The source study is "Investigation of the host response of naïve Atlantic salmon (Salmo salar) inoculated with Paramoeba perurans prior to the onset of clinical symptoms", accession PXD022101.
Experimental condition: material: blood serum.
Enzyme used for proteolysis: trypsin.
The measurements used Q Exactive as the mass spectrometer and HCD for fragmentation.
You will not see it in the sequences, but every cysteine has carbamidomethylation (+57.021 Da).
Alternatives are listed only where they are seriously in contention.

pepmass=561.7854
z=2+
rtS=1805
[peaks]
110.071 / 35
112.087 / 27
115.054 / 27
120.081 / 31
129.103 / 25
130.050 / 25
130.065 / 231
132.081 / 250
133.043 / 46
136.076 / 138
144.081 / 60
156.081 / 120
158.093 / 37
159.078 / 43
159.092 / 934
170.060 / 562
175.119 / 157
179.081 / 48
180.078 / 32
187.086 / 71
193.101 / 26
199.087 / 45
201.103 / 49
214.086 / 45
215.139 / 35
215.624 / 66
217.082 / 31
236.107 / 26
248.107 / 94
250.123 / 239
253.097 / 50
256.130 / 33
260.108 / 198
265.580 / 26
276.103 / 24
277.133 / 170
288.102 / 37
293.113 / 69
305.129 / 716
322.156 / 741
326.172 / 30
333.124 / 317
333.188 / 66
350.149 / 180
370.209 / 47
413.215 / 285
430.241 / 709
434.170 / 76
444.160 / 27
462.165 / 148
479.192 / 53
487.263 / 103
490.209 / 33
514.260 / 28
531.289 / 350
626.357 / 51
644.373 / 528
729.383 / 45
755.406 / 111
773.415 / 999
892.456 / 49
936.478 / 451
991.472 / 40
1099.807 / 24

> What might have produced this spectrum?
#1 WYELTPGTR	90%

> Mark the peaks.
112.087  immonium R-NH3
136.076  immonium Y
158.093  y1-NH3
159.092  immonium W
175.119  y1
215.139  int LT
215.624  y4++
256.130  int TPG
293.113  int YE
322.156  a2
333.188  y3
350.149  b2
413.215  y4-NH3
430.241  y4
479.192  b3
514.260  y5-NH3
531.289  y5
626.357  y6-H2O
644.373  y6
755.406  y7-H2O
773.415  y7
936.478  y8

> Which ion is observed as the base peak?
m/z 773.415 is due to y7, that is, the last 7 residues (ELTPGTR), charge 1+.

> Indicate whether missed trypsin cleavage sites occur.
Missed sites: 0.

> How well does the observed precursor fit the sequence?
The expected m/z is 561.7826, making the error +5.1 ppm.